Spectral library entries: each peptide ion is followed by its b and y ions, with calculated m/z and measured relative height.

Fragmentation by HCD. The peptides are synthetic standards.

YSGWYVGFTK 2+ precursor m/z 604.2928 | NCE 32
147.113	10	y(1)
248.160	26	y(2)
251.103	36	b(2)
308.124	6	b(3)
395.229	16	y(3)
450.734	2	y(7)++
452.250	72	y(4)
494.203	12	b(4)
551.319	55	y(5)
657.267	2	b(5)
714.382	94	y(6)
900.461	23	y(7)
957.483	100	y(8)
1044.515	72	y(9)

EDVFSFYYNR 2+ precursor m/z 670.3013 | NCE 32
175.119	10	y(1)
245.077	68	b(2)
289.162	8	y(2)
344.145	23	b(3)
452.225	24	y(3)
578.246	2	b(5)
615.289	45	y(4)
762.357	46	y(5)
849.389	100	y(6)
996.457	71	y(7)
1095.526	9	y(8)
1210.553	2	y(9)

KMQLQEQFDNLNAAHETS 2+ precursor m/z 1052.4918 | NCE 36
104.052	8	M immonium
106.050	3	y(1)
207.098	1	y(2)
260.143	18	b(2)
336.140	5	y(3)
388.201	39	b(3)
473.199	100	y(4)
501.285	30	b(4)
544.236	30	y(5)
615.273	20	y(6)
629.344	19	b(5)
631.795	7	b(10)++
688.337	11	b(11)++
729.316	26	y(7)
745.359	3	b(12)++
758.387	18	b(6)
780.877	19	b(13)++
816.396	2	b(14)++
842.400	8	y(8)
884.925	9	b(15)++
886.445	12	b(7)
949.447	13	b(16)++
956.443	12	y(9)
999.971	4	b(17)++
1033.514	6	b(8)
1071.470	10	y(10)
1148.541	12	b(9)
1218.539	8	y(11)
1262.583	6	b(10)
1346.597	4	y(12)
1375.667	3	b(11)
1475.640	2	y(13)
1489.710	1	b(12)

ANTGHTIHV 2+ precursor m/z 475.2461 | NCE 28
118.086	7	y(1)
186.087	77	b(2)
255.145	79	y(2)
287.135	20	b(3)
303.672	19	y(5)++
332.182	16	y(6)++
344.156	4	b(4)
368.229	14	y(3)
382.706	84	y(7)++
416.707	100	b(8)++
439.728	66	y(8)++
469.277	40	y(4)
481.215	13	b(5)
582.263	17	b(6)
606.336	38	y(5)
663.357	76	y(6)
695.347	34	b(7)
764.405	78	y(7)
832.406	14	b(8)
878.448	7	y(8)

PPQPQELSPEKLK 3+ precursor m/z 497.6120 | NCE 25
147.113	7	y(1)
194.650	2	y(3)++
260.197	2	y(2)
307.697	53	y(5)++
323.171	9	b(3)
351.213	24	y(6)++
388.292	4	y(3)
407.755	9	y(7)++
472.277	2	y(8)++
517.334	4	y(4)
548.283	18	b(5)
584.832	6	y(10)++
614.387	100	y(5)
672.862	7	b(12)++
677.325	84	b(6)
697.388	18	y(12)++
701.419	55	y(6)
790.409	32	b(7)
814.503	10	y(7)
877.441	14	b(8)
943.546	4	y(8)
1103.537	2	b(10)
1168.657	2	y(10)

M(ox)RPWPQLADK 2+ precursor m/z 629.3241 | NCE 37
147.113	90	y(1)
262.140	100	y(2)
304.144	20	b(2)
333.177	58	y(3)
342.668	21	b(5)++
401.197	2	b(3)
406.697	30	b(6)++
446.261	33	y(4)
463.239	5	b(7)++
477.756	4	y(8)++
555.806	5	y(9)++
574.320	4	y(5)
587.276	98	b(4)
671.372	58	y(6)
684.329	2	b(5)
812.387	73	b(6)
857.452	5	y(7)
925.471	14	b(7)
954.504	27	y(8)
996.508	11	b(8)
1111.535	10	b(9)

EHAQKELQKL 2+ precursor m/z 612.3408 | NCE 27
260.197	48	y(2)
267.109	63	b(2)
338.146	21	b(3)
388.255	8	y(3)
418.717	2	b(7)++
466.204	10	b(4)
479.290	3	y(8)++
501.340	10	y(4)
546.793	100	b(9)++
547.819	50	y(9)++
630.382	13	y(5)
723.342	9	b(6)
758.477	17	y(6)
836.426	12	b(7)
886.536	20	y(7)
957.573	69	y(8)
964.485	43	b(8)

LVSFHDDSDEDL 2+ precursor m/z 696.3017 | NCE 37
132.102	100	y(1)
213.160	44	b(2)
247.129	75	y(2)
300.192	11	b(3)
447.260	3	b(4)
584.319	21	b(5)
699.346	17	b(6)
814.373	14	b(7)
901.405	9	b(8)
945.343	12	y(8)
1016.432	51	b(9)
1145.475	11	b(10)
1179.444	9	y(10)
1260.501	19	b(11)
1278.512	3	y(11)

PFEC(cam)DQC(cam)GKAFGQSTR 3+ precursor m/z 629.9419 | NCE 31
175.119	12	y(1)
245.128	37	b(2)
246.132	5	y(4)++
276.167	2	y(2)
363.199	9	y(3)
374.171	17	b(3)
476.254	5	y(9)++
491.257	6	y(4)
534.202	7	b(4)
548.279	41	y(5)
556.269	9	y(10)++
597.239	7	b(10)++
620.299	16	y(11)++
649.229	16	b(5)
677.812	18	y(12)++
695.347	60	y(6)
757.827	59	y(13)++
766.384	81	y(7)
777.287	2	b(6)
822.349	98	y(14)++
894.479	12	y(8)
895.883	100	y(15)++
951.501	29	y(9)
994.339	2	b(8)
1111.531	16	y(10)
1239.590	2	y(11)
1354.617	2	y(12)

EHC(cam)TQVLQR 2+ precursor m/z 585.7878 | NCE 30
175.119	11	y(1)
267.109	56	b(2)
303.178	14	y(2)
416.262	24	y(3)
427.139	15	b(3)
452.737	3	y(7)++
515.330	17	y(4)
521.267	33	y(8)++
528.187	2	b(4)
643.389	18	y(5)
656.246	3	b(5)
744.436	44	y(6)
755.314	4	b(6)
868.398	2	b(7)
904.467	100	y(7)
996.457	1	b(8)

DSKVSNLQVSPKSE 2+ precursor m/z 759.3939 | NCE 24
235.092	10	y(2)
331.161	19	b(3)
363.187	11	y(3)
430.230	54	b(4)
460.240	97	y(4)
517.262	15	b(5)
547.272	100	y(5)
578.304	3	b(11)++
631.305	6	b(6)
642.351	13	b(12)++
646.341	26	y(6)
658.364	46	y(12)++
685.867	40	b(13)++
701.880	92	y(13)++
744.389	21	b(7)
774.399	30	y(7)
872.447	13	b(8)
887.483	13	y(8)
971.516	40	b(9)
1001.526	15	y(9)
1058.548	45	b(10)
1088.558	72	y(10)
1187.627	32	y(11)

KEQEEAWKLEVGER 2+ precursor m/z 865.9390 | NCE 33
175.119	55	y(1)
258.145	20	b(2)
361.183	47	y(3)
386.203	22	b(3)
460.251	64	y(4)
515.246	17	b(4)
589.294	59	y(5)
608.820	5	y(10)++
644.289	20	b(5)
673.341	12	y(11)++
702.378	93	y(6)
715.326	26	b(6)
737.370	39	y(12)++
801.892	50	y(13)++
830.473	97	y(7)
901.405	18	b(7)
1016.552	100	y(8)
1029.500	14	b(8)
1087.589	95	y(9)
1142.584	10	b(9)
1216.632	82	y(10)
1271.627	10	b(10)
1345.675	64	y(11)
1370.695	5	b(11)
1473.733	39	y(12)
1556.759	8	b(13)
1602.776	20	y(13)